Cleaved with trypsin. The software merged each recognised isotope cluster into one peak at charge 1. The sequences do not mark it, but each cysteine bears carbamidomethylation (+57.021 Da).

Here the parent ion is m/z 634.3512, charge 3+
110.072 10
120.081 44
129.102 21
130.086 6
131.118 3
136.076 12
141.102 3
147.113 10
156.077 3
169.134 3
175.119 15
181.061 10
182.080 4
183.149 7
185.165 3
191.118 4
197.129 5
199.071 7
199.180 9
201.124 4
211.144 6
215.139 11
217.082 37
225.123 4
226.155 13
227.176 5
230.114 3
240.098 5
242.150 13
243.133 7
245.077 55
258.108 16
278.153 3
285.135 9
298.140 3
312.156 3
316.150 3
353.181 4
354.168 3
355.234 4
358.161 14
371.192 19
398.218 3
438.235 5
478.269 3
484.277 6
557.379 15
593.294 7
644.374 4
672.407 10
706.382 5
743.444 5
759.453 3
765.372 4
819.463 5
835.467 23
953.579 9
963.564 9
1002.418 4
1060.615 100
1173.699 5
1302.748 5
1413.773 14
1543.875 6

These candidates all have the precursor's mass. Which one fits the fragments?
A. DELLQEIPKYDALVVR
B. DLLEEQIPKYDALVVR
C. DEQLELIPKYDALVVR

Candidate A. Count of matched b and y ions: 11 for A, 7 for B and 8 for C.

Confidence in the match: 99%
Peak annotations: y_1 = 175.119, y_5 = 557.379, y_6 = 672.407, y_7 = 835.467, y_8 = 963.564, y_9 = 1060.615, y_10 = 1173.699, y_11 = 1302.748, y_13 = 1543.875, b_2 = 245.077, b_3 = 358.161, y_12-NH3 = 1413.773, a_2 = 217.082, int IP-CO = 183.149, int LL-CO = 199.180, int IP = 211.144, int EL-CO = 215.139, int EL-H2O = 225.123, int PK = 226.155, int LL = 227.176, int QE-CO = 230.114, int QE-H2O = 240.098, int LQ = 242.150, int EL = 243.133, int QE = 258.108, int LQE-H2O = 353.181, int LLQ = 355.234, int LQE = 371.192, int ELLQ = 484.277, imm(Y) = 136.076